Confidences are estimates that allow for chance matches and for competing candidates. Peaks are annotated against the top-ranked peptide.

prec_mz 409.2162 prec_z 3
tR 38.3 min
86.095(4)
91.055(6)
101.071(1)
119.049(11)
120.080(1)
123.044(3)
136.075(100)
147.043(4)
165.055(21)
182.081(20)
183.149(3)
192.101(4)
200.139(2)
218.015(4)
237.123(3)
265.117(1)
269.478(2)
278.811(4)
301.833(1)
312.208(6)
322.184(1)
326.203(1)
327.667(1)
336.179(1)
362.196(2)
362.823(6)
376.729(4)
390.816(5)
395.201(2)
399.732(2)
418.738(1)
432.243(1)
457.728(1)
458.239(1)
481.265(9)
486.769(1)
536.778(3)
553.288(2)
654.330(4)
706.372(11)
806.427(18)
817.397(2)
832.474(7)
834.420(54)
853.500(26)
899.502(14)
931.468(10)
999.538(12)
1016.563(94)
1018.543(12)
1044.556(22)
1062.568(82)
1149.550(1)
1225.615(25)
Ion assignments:
imm. L/I 86.10
imm. Q 101.07
imm. Y 136.08
y1 182.08
a2 237.12
b2 265.12
b7-NH3++ 457.73
y7++ 481.27
b5 706.37
a6 806.43
b6-NH3 817.40
y6 832.47
b6 834.42
b7 931.47
a8 1016.56
b8 1044.56
y8 1062.57
Candidate sequences:
  YTERRQPLY [0.99]
Mods: none | Error: +1.3 ppm | Explained intensity: 69% | Bonds covered: 7 of 8 | Species: Homo sapiens | Residues whose order the peaks leave open: none

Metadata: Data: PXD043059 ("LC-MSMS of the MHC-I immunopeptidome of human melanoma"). In terms of species, the sample is from Homo sapiens. The study maps the MHC class I immunopeptidome of human melanoma to identify tumor antigens for immunotherapy. HLA class I-bound peptides were immunopurified and sequenced by LC-MS/MS, and the peptides were identified against sample-specific databases built from RNA-sequencing. The deposited runs come from several melanoma samples (cell lines or tumor tissues), each injected once or twice, with no treatment groups. No protease digestion was performed before the peptides were measured. Recorded on orbitrap.